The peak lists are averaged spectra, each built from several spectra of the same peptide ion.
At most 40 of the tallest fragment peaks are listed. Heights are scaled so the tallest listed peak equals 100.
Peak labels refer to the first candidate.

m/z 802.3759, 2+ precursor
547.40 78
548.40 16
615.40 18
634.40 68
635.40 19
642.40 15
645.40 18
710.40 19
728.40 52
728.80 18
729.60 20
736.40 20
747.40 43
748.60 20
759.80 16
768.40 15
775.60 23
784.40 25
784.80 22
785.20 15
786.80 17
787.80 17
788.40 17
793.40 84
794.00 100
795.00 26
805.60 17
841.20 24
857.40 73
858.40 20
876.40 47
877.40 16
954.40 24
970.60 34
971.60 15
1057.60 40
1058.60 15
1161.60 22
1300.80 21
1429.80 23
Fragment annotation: 793.40 -> prec-H2O++ | 547.40 -> y4 | 857.40 -> b8 | 634.40 -> y5 | 728.40 -> b7 | 876.40 -> y7 | 747.40 -> y6 | 1057.60 -> b10 | 970.60 -> b9 | 1429.80 -> b13 | 1161.60 -> y10 | 1300.80 -> b12 | 748.60 -> y6 13C | 858.40 -> b8 13C | 635.40 -> y5 13C | 710.40 -> b7-H2O | 615.40 -> b6 | 548.40 -> y4 13C | 877.40 -> y7 13C | 971.60 -> b9 13C | 1058.60 -> b10 13C
Peptide call: (+42.01)-AVTEGDIELSNEER
Chance of being right: 99%
Mods: acetylation on the N-terminus | Molecular formula: C65H106N18O29 | Explained intensity: 62% | Bonds covered: 8 of 13 | Order not shown by the fragments: A1-E4, G5-D6, N11-E12

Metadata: The sample originates from Danio rerio. The fragmentation method was CID. Fragments were measured at unit resolution, so match them within 0.5 m/z.